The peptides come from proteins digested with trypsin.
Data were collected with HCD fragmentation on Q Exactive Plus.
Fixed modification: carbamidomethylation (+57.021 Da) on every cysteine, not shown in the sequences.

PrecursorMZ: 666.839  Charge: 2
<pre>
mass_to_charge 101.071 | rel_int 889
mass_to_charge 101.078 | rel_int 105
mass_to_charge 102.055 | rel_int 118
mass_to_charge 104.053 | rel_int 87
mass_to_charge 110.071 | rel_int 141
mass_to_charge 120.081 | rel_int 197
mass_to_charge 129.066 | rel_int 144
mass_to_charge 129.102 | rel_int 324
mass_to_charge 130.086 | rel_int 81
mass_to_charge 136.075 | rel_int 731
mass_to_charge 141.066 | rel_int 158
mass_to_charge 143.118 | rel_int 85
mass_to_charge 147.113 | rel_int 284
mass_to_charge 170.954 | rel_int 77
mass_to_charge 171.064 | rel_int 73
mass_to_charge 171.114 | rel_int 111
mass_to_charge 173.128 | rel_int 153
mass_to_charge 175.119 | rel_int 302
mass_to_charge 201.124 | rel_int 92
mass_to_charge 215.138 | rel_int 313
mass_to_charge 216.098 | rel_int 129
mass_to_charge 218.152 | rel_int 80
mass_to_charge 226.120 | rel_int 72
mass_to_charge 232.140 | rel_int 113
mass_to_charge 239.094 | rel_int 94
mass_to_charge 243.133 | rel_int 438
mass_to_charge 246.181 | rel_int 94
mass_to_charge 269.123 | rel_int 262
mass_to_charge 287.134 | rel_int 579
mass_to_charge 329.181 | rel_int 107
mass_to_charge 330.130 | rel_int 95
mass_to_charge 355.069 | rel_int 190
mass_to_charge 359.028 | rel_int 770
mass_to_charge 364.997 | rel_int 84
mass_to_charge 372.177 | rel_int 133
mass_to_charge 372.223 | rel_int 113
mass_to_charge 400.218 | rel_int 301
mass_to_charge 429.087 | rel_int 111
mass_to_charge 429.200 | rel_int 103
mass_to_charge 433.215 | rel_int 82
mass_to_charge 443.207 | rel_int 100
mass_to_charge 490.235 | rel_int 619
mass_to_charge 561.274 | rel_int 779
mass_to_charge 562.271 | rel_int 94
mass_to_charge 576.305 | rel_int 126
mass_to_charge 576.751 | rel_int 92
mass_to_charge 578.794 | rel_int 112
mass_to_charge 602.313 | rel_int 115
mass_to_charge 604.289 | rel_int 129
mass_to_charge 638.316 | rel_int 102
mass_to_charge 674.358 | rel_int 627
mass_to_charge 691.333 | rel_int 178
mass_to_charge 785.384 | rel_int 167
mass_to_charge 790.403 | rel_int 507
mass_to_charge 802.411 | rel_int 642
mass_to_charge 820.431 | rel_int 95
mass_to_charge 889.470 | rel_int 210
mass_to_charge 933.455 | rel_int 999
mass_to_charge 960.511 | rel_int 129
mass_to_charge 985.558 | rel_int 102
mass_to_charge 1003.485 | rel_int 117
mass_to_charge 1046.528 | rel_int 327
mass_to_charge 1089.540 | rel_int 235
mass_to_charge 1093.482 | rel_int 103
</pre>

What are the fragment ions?
175.119: y1 | 232.140: y2 | 433.215: y4 | 490.235: y5 | 561.274: y6 | 674.358: y7 | 802.411: y8 | 933.455: y9 | 287.134: b3 | 400.218: b4 | 785.384: y8-NH3 | 578.794: y11-H2O++ | 141.066: b2-H2O | 269.123: b3-H2O | 372.223: a4 | 129.066: internal AG | 216.098: internal SQ | 329.181: internal SQI | 101.071: imm Q | 104.053: imm M

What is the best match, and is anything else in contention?
ASQIMQLAGSNGR
Est. probability: 0.99